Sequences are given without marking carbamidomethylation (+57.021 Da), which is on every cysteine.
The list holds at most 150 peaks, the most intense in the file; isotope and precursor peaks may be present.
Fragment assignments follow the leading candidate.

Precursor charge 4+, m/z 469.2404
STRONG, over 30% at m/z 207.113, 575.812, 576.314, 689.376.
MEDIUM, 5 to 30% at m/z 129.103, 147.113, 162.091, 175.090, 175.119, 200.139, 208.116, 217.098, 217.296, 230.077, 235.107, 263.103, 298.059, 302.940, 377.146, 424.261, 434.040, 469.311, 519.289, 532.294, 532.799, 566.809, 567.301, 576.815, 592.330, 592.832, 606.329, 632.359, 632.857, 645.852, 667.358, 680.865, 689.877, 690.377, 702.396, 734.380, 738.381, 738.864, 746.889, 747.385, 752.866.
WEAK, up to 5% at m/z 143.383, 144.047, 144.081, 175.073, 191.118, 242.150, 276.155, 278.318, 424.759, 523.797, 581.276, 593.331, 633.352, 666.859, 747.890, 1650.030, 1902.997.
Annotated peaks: y1 175.119 | y5 606.329 | y7++ 424.261 | y9++ 532.294 | y10++ 575.812 | y11++ 632.359 | y12++ 689.376 | y13++ 746.889 | b2 235.107 | y10-H2O++ 566.809 | y10-NH3++ 567.301 | y12-NH3++ 680.865 | y13-NH3++ 738.381 | b2-H2O 217.098 | a2 207.113 | SS internal 175.073 | DN internal 230.077 | FD internal 263.103 | FDN internal 377.146 | a2 13C 208.116 | y7++ 13C 424.759 | y9++ 13C 532.799 | y10++ 13C 576.314 | y10++ 13C2 576.815 | y11++ 13C 632.857 | y12++ 13C 689.877 | y12++ 13C2 690.377 | y13++ 13C 747.385 | y13++ 13C2 747.890
Leading candidate: SFFDNISSELKTSSRR, 99%
PTMs: none | Chemical formula: C80H128N24O28 | Calculated mass: 1872.9330 Da | Precursor mass error: -0.3 ppm | Explained intensity: 71% | Cleavages seen: 9 of 15 | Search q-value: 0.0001 | Protein match: Protein LSM14 homolog B (LSM14B, Q9BX40) | Location: 317-332 | Species: Homo sapiens

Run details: The sample was obtained from Homo sapiens. The sample: strain: HEK293; material: cells; extract: FLAG immunoprecipitation. The digesting enzyme was trypsin. Data were collected with HCD fragmentation on Q Exactive HF.